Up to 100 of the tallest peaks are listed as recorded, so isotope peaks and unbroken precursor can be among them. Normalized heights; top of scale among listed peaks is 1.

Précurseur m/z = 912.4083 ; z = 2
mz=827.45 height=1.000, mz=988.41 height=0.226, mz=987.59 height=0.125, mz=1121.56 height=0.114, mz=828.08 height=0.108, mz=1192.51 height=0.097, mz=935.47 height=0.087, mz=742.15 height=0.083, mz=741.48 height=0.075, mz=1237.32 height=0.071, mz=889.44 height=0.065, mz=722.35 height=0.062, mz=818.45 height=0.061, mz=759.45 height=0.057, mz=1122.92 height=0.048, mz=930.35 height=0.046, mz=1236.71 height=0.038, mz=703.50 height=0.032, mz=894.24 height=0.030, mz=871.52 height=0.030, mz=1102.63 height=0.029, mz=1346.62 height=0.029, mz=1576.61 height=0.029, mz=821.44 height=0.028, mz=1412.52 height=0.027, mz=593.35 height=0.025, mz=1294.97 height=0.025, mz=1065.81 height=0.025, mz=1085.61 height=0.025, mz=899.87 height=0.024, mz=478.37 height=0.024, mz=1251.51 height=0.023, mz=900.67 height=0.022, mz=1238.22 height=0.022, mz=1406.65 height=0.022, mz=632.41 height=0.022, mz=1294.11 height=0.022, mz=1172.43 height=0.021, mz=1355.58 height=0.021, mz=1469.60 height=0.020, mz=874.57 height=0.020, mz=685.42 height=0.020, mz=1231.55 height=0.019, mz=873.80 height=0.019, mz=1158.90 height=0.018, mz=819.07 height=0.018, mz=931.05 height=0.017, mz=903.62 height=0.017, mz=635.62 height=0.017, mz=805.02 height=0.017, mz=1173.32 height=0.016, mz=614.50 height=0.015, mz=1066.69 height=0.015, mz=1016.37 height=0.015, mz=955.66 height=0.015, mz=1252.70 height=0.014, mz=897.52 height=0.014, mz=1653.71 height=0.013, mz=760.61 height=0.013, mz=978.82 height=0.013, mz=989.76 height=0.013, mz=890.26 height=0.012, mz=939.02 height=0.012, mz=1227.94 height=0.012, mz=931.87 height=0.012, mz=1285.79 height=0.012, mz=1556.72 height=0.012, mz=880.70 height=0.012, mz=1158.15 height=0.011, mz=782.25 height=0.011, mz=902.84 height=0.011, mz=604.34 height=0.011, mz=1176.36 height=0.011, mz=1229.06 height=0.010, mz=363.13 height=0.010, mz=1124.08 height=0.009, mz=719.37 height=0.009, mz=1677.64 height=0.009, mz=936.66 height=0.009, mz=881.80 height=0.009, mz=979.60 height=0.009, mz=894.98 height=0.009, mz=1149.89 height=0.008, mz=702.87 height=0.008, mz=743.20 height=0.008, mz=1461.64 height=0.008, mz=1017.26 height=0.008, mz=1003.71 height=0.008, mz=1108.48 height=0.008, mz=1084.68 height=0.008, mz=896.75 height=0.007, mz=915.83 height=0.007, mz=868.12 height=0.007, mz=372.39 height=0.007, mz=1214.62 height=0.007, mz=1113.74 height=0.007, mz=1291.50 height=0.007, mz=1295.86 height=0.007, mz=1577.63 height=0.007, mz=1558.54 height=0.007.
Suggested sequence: GLPSGGYAWNVEDDDTK - 99%
Cleavages seen: 12 of 16 | Measured neutral mass: 1822.802 Da
Ions assigned: y4 at 478.37; y5 at 593.35; y6 at 722.35; y7 at 821.44; y8 at 935.47; y9 at 1121.56; y10 at 1192.51; y11 at 1355.58; y12 at 1412.52; y13 at 1469.60; y15++ at 827.45; b7 at 632.41; b8 at 703.50; b9 at 889.44; b11 at 1102.63; b13 at 1346.62; b15 at 1576.61; y15-H2O++ at 818.45; b9-H2O at 871.52; b11-NH3 at 1085.61; b9 13C at 890.26; y8 13C at 936.66; b15 13C at 1577.63

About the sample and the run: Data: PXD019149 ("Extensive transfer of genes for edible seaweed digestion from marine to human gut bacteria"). In terms of species, the sample is from Bacteroides thetaiotaomicron. Sample details: strain: 3731. The digest was prepared with trypsin. These are CID spectra acquired on LTQ Orbitrap Classic. Fragment m/z values are accurate only to about 0.5.